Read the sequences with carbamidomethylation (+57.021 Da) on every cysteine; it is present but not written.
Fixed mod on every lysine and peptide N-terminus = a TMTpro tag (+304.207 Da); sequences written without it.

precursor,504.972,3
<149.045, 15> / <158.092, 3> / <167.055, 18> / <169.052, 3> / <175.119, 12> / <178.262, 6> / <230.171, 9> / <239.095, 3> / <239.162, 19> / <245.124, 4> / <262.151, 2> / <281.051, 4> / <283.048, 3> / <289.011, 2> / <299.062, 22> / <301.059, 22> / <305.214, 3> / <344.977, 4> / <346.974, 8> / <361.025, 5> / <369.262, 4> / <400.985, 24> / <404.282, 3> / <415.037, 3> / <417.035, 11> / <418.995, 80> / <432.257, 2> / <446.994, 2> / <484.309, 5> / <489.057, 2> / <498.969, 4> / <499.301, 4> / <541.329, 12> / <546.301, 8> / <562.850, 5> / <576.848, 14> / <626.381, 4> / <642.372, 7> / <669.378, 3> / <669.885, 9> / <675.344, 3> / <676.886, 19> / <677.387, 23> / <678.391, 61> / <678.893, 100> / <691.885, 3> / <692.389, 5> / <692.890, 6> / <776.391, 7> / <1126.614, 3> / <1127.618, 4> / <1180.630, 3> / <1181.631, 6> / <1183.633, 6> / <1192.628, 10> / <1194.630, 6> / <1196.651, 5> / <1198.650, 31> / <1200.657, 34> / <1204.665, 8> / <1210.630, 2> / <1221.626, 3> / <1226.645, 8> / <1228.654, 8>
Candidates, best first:
1. KTENAVSR | 0.90
Chemical formula: C52[13C]14H115N15[15N]4O20
Calculated monoisotopic mass: 1511.8917 Da
Explained intensity: 12%
Bond coverage: 7 of 7
Organism: Mus musculus
Measured neutral mass: 1511.894 Da
Peak annotations:
175.119: y1
262.151: y2
432.257: y4
546.301: y5
675.344: y6
776.391: y7
369.262: b1²⁺
484.309: b3²⁺
541.329: b4²⁺
576.848: b5²⁺
626.381: b6²⁺
158.092: y1-NH3
245.124: y2-NH3
498.969: parent-H2O³⁺
499.301: parent-NH3³⁺
305.214: intact tag

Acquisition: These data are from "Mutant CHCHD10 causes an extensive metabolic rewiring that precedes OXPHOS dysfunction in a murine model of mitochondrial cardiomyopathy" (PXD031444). The sample was sourced from Mus musculus. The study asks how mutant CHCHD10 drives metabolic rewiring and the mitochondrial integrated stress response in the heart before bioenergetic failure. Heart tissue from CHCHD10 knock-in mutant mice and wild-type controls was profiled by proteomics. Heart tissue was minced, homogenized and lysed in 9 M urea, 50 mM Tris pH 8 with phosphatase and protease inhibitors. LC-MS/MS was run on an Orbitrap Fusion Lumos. Conditions of this sample: material: heart. The proteins had been digested by trypsin. Spectra were recorded on Orbitrap Fusion Lumos using HCD fragmentation.